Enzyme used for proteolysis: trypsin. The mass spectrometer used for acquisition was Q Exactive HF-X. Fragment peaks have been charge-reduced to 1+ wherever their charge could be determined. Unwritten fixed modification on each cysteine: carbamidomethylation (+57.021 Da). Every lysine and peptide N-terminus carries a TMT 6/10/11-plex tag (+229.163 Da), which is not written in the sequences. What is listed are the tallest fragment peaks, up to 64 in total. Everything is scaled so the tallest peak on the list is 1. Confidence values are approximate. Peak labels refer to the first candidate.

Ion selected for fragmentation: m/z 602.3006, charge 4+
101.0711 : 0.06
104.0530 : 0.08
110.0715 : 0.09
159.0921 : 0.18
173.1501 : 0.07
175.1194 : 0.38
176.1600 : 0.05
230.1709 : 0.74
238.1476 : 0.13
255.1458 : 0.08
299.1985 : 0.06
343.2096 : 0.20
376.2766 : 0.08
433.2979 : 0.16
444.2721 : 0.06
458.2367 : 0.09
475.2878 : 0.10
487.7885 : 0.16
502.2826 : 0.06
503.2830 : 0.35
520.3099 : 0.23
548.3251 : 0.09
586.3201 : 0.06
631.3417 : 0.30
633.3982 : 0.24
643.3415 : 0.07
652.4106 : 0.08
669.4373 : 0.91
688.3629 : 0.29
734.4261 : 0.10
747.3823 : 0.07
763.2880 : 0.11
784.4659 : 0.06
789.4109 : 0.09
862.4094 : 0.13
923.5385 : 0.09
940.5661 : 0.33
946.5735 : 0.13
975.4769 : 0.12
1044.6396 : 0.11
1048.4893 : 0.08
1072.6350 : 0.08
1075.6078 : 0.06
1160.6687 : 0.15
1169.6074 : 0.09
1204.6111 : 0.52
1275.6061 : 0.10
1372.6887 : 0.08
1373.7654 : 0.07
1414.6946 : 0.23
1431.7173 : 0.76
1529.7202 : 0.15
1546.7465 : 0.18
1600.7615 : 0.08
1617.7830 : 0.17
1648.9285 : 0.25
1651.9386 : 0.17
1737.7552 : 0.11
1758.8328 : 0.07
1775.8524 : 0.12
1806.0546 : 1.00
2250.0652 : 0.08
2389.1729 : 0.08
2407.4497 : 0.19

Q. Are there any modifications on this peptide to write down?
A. None.

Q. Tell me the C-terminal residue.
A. Arginine (R).

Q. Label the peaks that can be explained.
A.
ion	m/z
y3	669.4373
y10	1431.7173
intact tag	230.1709
y1	175.1194
b2	503.2830
y5	940.5661
b3	631.3417
b4	688.3629
y10-NH3	1414.6946
immonium W	159.0921
y11	1546.7465
y12	1617.7830
y11-NH3	1529.7202
b7	975.4769
y14	1775.8524
b14	1737.7552
a2	475.2878
immonium H	110.0715
y7-NH3	1169.6074
y5-NH3	923.5385
b5	789.4109
immonium M	104.0530
y3-NH3	652.4106
y12-NH3	1600.7615
y14-NH3	1758.8328
immonium Q	101.0711
y4	784.4659

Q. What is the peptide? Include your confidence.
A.
#1 SWQGTADGGMMDRDHKR: 99%

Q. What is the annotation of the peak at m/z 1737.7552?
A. The peak at m/z 1737.7552 is b14: the first 14 residues (SWQGTADGGMMDRD), charge 1+.

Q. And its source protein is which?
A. Scaffold attachment factor B1 (SAFB, Q15424), residues 832 to 848.

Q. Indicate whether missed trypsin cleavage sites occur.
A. Yes, 2; the enzyme did not cut after R13 and K16.